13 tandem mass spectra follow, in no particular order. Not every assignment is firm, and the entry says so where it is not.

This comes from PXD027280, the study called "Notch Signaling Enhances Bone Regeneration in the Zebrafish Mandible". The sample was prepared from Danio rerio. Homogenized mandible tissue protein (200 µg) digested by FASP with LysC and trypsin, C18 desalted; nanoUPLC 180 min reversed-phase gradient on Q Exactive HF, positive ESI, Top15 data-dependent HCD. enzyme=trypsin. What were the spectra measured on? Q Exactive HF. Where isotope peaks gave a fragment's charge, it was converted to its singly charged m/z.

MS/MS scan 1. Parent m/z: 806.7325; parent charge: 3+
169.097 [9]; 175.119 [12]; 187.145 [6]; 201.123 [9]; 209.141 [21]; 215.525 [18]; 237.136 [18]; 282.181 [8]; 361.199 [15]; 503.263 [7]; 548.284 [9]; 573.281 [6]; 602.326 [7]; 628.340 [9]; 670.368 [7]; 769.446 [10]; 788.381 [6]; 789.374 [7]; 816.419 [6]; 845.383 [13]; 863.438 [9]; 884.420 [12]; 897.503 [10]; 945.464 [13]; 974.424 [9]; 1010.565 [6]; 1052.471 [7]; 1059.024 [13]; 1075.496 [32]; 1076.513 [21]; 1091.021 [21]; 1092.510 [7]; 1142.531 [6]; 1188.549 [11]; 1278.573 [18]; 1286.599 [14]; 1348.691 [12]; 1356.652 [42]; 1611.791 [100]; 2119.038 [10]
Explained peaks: y1 = 175.119, y4 = 503.263, y5 = 602.326, b6 = 670.368, b7 = 769.446, y7 = 816.419, b8 = 897.503, y8 = 945.464, y9 = 1092.510, y11 = 1278.573
ID: KLEADLVQIQ[Deamidated]GEM[Oxidation]EDVVQEAR with an M+1 precursor
Reliability: moderate, 75%
Alternative assignments: KLEADLVQIQGEM[Oxidation]EDVVQEAR with an M+2 precursor (very low, 10%)

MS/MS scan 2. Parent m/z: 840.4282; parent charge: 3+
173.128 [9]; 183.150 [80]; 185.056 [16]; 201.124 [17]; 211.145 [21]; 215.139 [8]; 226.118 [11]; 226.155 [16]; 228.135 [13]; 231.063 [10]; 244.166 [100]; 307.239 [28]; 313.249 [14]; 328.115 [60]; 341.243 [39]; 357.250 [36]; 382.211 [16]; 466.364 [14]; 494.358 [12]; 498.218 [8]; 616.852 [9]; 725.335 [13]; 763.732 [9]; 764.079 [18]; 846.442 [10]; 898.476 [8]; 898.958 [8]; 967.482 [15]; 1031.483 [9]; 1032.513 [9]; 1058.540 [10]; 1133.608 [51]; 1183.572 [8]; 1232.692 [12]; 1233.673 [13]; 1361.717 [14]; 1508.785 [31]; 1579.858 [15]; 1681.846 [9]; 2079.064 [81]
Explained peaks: internal PI-CO = 183.150, internal PI = 211.145, y2-H2O = 226.155, internal NL = 228.135, b2 = 231.063, y2 = 244.166, b3 = 328.115, y3 = 357.250, internal PIGN = 382.211, b5 = 498.218, y10++ = 616.852, b7 = 725.335, y9 = 1133.608, y10 = 1232.692, y11 = 1361.717, y12 = 1508.785, y13 = 1579.858, y18 = 2079.064
ID: DDPIGNLNTAFEVAEK[Carbamidomethyl]YLDIPK
Reliability: low, 50%
Alternative assignments: DDPIGNLNTAFEVAE[Carbamidomethyl]KYLDIPK (very low, 10%); DDPIGNLNTAFEVAEKYLD[Carbamidomethyl]IPK (very low, 10%); none of these (very low, 30%)

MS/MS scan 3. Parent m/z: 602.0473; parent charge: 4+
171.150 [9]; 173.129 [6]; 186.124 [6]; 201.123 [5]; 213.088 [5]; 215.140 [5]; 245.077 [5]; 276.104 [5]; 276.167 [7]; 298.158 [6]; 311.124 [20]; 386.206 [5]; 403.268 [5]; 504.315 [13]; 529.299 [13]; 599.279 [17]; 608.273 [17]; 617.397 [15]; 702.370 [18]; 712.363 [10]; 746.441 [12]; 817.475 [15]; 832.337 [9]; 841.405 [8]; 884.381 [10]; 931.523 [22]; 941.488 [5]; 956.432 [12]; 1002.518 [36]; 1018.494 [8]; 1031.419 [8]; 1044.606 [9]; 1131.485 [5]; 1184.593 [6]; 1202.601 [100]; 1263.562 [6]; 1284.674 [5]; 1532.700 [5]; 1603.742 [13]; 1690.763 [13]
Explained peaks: b2-H2O = 213.088, y3 = 403.268, y4 = 504.315, b5-H2O = 599.279, y5 = 617.397, b6-H2O = 712.363, y6 = 746.441, y7 = 817.475, b7-H2O = 841.405, y8 = 931.523, b8-H2O = 956.432, y9 = 1044.606, y11-H2O = 1284.674
ID: ETTERLEDEEEINAELTAK[Carbamidomethyl]K
Reliability: very low, 35%
Alternative assignments: ETTERLEDEEEINAELTAKK[Carbamidomethyl] (very low, 5%); none of these (low, 60%)

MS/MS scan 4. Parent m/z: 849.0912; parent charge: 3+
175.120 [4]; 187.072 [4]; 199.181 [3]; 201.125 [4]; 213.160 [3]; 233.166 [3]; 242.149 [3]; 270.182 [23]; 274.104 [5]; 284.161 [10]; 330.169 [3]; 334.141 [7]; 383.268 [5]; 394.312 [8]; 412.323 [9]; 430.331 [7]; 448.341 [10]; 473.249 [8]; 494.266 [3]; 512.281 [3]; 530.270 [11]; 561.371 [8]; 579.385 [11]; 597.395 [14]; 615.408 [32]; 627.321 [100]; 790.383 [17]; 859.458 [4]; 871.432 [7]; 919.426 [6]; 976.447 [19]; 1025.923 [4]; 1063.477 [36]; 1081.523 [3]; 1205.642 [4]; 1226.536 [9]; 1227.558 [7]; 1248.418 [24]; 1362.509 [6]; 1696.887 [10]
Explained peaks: y1 = 175.120, internal GE = 187.072, internal SL = 201.125, internal SGE = 274.104, b3-H2O = 284.161, internal LTD = 330.169, y4 = 473.249, y5 = 530.270, y6 = 627.321, y7 = 790.383, b8-NH3 = 859.458, y8 = 919.426, y9 = 976.447, y10 = 1063.477, b11 = 1205.642, y11 = 1226.536
ID: STLINSLFLTDLYSGEYPGPSNR with an M+1 precursor
Reliability: high, 85%
Alternative assignments: none of these (very low, 15%)
Intensity explained: 54%

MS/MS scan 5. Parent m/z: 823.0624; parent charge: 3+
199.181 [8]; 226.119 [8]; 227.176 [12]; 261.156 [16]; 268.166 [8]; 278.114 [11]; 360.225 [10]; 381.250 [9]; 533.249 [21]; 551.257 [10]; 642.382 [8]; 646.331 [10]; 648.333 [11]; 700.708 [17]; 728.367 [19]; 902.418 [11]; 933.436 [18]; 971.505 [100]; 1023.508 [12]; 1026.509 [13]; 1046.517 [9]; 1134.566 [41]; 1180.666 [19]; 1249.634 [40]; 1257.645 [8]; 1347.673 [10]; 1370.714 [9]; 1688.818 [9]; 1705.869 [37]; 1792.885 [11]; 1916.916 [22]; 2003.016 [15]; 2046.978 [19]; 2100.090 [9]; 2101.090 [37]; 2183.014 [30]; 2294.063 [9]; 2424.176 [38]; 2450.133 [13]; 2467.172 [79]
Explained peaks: y2 = 261.156, y3 = 360.225, b4-H2O = 533.249, b4 = 551.257, b5-H2O = 646.331, y16++ = 902.418, y15 = 1688.818, y17 = 1916.916, y19 = 2183.014, y20-NH3 = 2294.063, precursor = 2467.172
ID: [Carbamyl]-LQHELDEAEERADIAESQVNK
Reliability: very low, 20%
Alternative assignments: [Carbamyl]-IQHELDEAEERADIAESQVNK (very low, 15%); none of these (moderate, 65%)

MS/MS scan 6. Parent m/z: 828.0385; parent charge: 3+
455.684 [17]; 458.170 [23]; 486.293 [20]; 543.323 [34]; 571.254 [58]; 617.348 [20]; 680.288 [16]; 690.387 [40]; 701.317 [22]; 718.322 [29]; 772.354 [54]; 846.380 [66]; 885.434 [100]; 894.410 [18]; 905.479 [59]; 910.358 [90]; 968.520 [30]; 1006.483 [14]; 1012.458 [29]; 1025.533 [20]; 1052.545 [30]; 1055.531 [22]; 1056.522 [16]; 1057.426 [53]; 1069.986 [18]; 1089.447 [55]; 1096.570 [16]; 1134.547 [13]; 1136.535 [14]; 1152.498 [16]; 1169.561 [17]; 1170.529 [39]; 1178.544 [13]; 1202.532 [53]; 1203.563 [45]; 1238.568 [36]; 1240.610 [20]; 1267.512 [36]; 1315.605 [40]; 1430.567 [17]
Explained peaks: y4 = 486.293, y5 = 543.323, y6 = 690.387, y8 = 905.479, y9 = 1052.545, y17++ = 1069.986, b9 = 1152.498, b10 = 1267.512, b11 = 1430.567
ID: DDIEDEH[Carbamidomethyl]LQDYFSQFGPIEK
Reliability: very low, 20%
Alternative assignments: DDIEDE[Carbamidomethyl]HLQDYFSQFGPIEK (very low, 5%); DDIE[Carbamidomethyl]DEHLQDYFSQFGPIEK (very low, 5%); none of these (moderate, 70%)

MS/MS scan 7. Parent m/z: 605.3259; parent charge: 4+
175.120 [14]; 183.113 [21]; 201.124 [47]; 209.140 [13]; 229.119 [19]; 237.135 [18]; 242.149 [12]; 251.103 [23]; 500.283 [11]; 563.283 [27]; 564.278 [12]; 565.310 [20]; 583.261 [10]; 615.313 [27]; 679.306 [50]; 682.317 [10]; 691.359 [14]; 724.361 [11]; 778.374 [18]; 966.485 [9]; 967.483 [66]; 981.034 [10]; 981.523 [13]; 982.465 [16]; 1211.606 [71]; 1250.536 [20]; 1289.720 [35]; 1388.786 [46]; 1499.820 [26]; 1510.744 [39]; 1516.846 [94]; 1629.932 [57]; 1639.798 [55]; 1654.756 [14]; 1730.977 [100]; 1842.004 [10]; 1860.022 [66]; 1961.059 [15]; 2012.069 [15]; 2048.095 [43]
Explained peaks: y1 = 175.120, a2 = 201.124, b2 = 229.119, internal IQ = 242.149, y8-H2O++ = 500.283, y16++ = 981.034, y10 = 1289.720, y11 = 1388.786, y12-NH3 = 1499.820, y12 = 1516.846, y13 = 1629.932, y14 = 1730.977, y15-H2O = 1842.004, y15 = 1860.022, y16 = 1961.059, y17 = 2048.095
ID: EVAASTETIQVSK[Carbamidomethyl]TELTELRR
Reliability: low, 50%
Alternative assignments: EVAASTETIQVSKTE[Carbamidomethyl]LTELRR (very low, 10%); EVAASTETIQVSKTELTE[Carbamidomethyl]LRR (very low, 10%); none of these (very low, 30%)

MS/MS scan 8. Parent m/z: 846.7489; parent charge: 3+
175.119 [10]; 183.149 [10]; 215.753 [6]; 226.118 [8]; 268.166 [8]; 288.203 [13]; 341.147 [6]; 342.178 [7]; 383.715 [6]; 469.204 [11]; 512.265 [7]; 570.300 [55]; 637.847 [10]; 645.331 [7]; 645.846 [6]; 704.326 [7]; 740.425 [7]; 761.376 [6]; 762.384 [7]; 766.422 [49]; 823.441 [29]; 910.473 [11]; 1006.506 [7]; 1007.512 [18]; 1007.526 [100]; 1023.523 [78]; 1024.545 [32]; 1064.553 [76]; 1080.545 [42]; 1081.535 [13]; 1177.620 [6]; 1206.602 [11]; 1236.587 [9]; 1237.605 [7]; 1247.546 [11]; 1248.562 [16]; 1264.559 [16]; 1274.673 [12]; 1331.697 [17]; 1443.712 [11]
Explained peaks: y1 = 175.119, internal AGP = 226.118, internal GPL = 268.166, internal DAGP = 341.147, y8++ = 383.715, b6 = 469.204, y6 = 570.300, y14++ = 637.847, y8 = 766.422, y9 = 823.441, y10 = 910.473, y11 = 1007.526, y12 = 1064.553, y13 = 1177.620, b16-NH3 = 1247.546, b16 = 1264.559, y14 = 1274.673, y15 = 1331.697
ID: GDAGPAGP[Oxidation]AGPAGNTGPLGPSGPVGPP[Oxidation]GAR
Reliability: very low, 15%
Alternative assignments: GDAGPAGPAGP[Oxidation]AGNTGPLGPSGPVGPP[Oxidation]GAR (very low, 15%); none of these (moderate, 70%)

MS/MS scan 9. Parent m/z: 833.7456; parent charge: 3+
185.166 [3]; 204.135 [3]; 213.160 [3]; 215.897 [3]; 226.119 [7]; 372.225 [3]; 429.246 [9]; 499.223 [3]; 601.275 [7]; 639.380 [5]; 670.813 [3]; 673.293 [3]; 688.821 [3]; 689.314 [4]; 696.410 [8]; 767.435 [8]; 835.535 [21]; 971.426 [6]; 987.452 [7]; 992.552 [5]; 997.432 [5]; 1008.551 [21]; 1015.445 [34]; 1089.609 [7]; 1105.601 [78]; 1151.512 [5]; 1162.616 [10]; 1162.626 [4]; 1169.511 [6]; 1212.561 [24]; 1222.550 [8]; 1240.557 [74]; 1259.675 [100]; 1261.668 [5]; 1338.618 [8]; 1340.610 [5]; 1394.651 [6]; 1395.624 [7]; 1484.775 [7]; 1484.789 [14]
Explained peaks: y2 = 204.135, internal PGA = 226.119, y4 = 372.225, y5 = 429.246, b11-H2O++ = 499.223, y7 = 639.380, b7 = 673.293, b16-H2O++ = 688.821, b16-NH3++ = 689.314, y8 = 696.410, y9 = 767.435, a11 = 987.452, b11-H2O = 997.432, y12 = 1008.551, b11 = 1015.445, y13 = 1105.601, b13-H2O = 1151.512, y14 = 1162.626, b13 = 1169.511, a14 = 1212.561, b14-H2O = 1222.550, b14 = 1240.557, y15 = 1259.675, y18 = 1484.789
ID: GDRGETGPSGTPGAPGPP[Oxidation]GAAGPIGPAGK
Reliability: very low, 35%
Alternative assignments: none of these (moderate, 65%)

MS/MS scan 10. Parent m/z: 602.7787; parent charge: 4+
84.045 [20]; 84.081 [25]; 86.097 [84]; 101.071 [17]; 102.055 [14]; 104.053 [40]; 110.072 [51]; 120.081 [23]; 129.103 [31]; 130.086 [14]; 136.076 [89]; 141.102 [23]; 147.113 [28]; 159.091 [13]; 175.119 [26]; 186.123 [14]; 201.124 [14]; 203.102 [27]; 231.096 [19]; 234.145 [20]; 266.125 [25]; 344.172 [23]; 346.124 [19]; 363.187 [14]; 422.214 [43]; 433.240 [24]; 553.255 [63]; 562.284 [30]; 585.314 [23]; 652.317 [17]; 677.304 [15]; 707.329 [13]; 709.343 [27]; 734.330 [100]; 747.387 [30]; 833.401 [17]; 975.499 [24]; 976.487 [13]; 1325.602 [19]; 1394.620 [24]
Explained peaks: imm(E-H2O) = 84.045, imm(K-NH3) = 84.081, imm(Q) = 101.071, imm(E) = 102.055, imm(M) = 104.053, imm(H) = 110.072, y1-H2O = 129.103, y1-NH3 = 130.086, imm(Y) = 136.076, y1 = 147.113, y2 = 234.145, b2 = 266.125, b4 = 422.214, y4 = 433.240, b5 = 553.255, y5 = 562.284, b6 = 652.317, y6 = 677.304, b7 = 709.343, y7 = 734.330, y8 = 833.401, b12 = 1325.602, b13-H2O = 1394.620
ID: HQGVMVGMGQK[Carbamidomethyl]DSYVGDEAQSK
Reliability: low, 45%
Alternative assignments: HQGVMVGM[Carbamidomethyl]GQKDSYVGDEAQSK (very low, 20%); HQGVMVGMGQKD[Carbamidomethyl]SYVGDEAQSK (very low, 10%); none of these (very low, 25%)

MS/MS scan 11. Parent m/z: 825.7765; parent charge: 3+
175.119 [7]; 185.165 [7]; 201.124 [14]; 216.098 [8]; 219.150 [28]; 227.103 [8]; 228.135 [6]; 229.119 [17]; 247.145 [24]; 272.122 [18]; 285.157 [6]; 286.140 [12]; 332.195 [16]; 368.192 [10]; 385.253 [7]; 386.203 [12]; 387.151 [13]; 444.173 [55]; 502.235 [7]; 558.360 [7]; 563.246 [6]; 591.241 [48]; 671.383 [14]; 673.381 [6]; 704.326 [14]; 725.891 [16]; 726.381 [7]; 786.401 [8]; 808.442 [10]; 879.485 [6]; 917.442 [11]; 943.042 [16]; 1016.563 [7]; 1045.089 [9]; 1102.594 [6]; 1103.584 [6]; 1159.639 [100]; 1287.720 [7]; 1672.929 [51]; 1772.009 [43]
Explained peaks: y2-NH3 = 201.124, internal GAS = 216.098, internal PE = 227.103, internal IN = 228.135, internal LD = 229.119, b2 = 272.122, internal VGGA = 285.157, internal LDG = 286.140, y3 = 332.195, b3 = 387.151, b4 = 444.173, y5 = 558.360, a5 = 563.246, b5 = 591.241, y6 = 673.381, b6 = 704.326, y15++ = 808.442, b9 = 917.442, y18++ = 943.042, y19++ = 1016.563, y20++ = 1045.089, y21++ = 1102.594, y10 = 1159.639, y11 = 1287.720, y16 = 1672.929, y17 = 1772.009
ID: [Carbamyl]-DLDGFLVGGASLKPEFIDIINAK
Reliability: high, 90%
Alternative assignments: none close
Intensity explained: 77%

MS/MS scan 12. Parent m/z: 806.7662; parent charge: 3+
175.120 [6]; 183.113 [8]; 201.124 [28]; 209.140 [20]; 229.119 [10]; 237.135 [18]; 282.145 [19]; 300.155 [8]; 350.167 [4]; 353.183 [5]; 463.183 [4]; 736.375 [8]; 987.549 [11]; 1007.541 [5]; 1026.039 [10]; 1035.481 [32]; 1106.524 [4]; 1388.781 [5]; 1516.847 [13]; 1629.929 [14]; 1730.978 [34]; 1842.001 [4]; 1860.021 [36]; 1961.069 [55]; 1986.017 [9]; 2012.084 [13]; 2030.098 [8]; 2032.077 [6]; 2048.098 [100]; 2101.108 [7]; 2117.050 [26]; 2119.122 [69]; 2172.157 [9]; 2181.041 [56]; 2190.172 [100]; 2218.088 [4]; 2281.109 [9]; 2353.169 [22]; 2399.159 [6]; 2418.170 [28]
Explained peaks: y1 = 175.120, a2 = 201.124, b2 = 229.119, b3-H2O = 282.145, b3 = 300.155, b4-H2O = 353.183, y11 = 1388.781, y12 = 1516.847, y13 = 1629.929, y14 = 1730.978, y15-H2O = 1842.001, y15 = 1860.021, y16 = 1961.069, y17-H2O = 2030.098, y17 = 2048.098, y18 = 2119.122, y19-H2O = 2172.157, y19 = 2190.172
ID: EVAASTETIQVSK[Carbamidomethyl]TELTELRR
Reliability: low, 50%
Alternative assignments: EVAASTETIQVSKTE[Carbamidomethyl]LTELRR (very low, 10%); EVAASTETIQVSKTELTE[Carbamidomethyl]LRR (very low, 10%); none of these (very low, 30%)

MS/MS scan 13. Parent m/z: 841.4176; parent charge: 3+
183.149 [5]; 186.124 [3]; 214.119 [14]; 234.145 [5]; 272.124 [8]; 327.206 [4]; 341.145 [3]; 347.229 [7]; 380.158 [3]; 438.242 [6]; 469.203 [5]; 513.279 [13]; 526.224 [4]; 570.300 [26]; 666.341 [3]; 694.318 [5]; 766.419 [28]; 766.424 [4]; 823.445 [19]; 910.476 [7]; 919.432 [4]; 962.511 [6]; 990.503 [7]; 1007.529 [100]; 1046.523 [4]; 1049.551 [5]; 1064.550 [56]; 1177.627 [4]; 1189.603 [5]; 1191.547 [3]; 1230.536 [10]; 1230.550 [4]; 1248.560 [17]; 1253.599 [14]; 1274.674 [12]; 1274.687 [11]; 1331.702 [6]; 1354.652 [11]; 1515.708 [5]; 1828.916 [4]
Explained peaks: internal DAGP = 341.145, b5-H2O = 380.158, b6 = 469.203, y5 = 513.279, b7 = 526.224, y6 = 570.300, b9 = 694.318, y8 = 766.419, y9 = 823.445, y10 = 910.476, b12 = 919.432, y11-NH3 = 990.503, y11 = 1007.529, y12-H2O = 1046.523, y12 = 1064.550, y13 = 1177.627, b15 = 1191.547, b16-H2O = 1230.550, b16 = 1248.560, y14 = 1274.687, y15 = 1331.702, b19 = 1515.708, y21 = 1828.916
ID: GDAGPAGPAGPAGNTGPLGPSGPVGPP[Oxidation]GAR
Reliability: very low, 35%
Alternative assignments: none of these (moderate, 65%)